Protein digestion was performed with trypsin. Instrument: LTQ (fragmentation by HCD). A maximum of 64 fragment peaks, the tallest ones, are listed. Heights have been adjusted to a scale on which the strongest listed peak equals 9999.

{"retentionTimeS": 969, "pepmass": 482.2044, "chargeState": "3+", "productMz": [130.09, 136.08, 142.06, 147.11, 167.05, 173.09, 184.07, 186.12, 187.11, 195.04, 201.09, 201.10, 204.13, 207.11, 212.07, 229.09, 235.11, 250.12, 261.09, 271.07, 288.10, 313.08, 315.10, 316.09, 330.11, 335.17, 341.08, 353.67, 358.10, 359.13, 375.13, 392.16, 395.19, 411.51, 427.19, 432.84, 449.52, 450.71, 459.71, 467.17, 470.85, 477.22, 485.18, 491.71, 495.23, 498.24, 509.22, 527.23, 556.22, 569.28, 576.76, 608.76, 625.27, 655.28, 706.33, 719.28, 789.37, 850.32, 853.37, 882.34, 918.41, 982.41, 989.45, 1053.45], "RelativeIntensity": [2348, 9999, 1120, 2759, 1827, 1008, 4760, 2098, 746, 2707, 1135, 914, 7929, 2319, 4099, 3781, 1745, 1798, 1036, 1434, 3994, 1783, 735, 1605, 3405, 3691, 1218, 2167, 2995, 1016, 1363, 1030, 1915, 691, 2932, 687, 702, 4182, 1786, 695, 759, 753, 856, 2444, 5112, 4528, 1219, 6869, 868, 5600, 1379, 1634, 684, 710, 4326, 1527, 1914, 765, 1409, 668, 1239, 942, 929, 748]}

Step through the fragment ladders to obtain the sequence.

The 3+ precursor ion, m/z 482.2044, has neutral mass 1443.591 Da.

y fragments, read from the C-terminus, starting with one water and one proton (19.018):
y1 147.11: +128.09 = K
y2 204.13: +57.02 = G
y3 335.17: +131.04 = M
y4 498.24: +163.07 = Y
y5 569.28: +71.04 = A
y6 706.33: +137.05 = H
y7 853.37: +147.04 = M(+15.99)
y8 982.41: +129.04 = E
y9 1053.45: +71.04 = A
Between the last y ion and the whole peptide (MH+): 391.15 = an unresolved gap

b ladder (N-terminus first), start = proton (1.007):
b2 229.09: +228.08 = tentatively M + P, or N + N, order unknown
b3 392.16: +163.07 = Y

These steps get as far as [gap 228.08]YAEM(ox)HAYMGK, leaving the gaps open.

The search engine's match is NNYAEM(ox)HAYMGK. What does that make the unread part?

The gap of 228.08 is NN, calculated 228.086.
The peptide's calculated mass is 1443.591 Da.

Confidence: very strong
Matched peaks:
130.09,y(1)-NH3
136.08,Y immonium
147.11,y(1)
173.09,internal AE-CO
186.12,y(2)-H2O
187.11,y(2)-NH3
201.09,internal AE
201.10,a(2)
204.13,y(2)
207.11,internal YA-CO
212.07,b(2)-NH3
229.09,b(2)
235.11,internal YA
335.17,y(3)
353.67,y(6)++
375.13,b(3)-NH3
392.16,b(3)
395.19,y(7)-CH4SO++
427.19,y(7)++
459.71,y(8)-CH4SO++
485.18,internal AEM(ox)H
491.71,y(8)++
495.23,y(9)-CH4SO++
498.24,y(4)
527.23,y(9)++
569.28,y(5)
576.76,y(10)-CH4SO++
608.76,y(10)++
706.33,y(6)
789.37,y(7)-CH4SO
853.37,y(7)
918.41,y(8)-CH4SO
982.41,y(8)
989.45,y(9)-CH4SO
1053.45,y(9)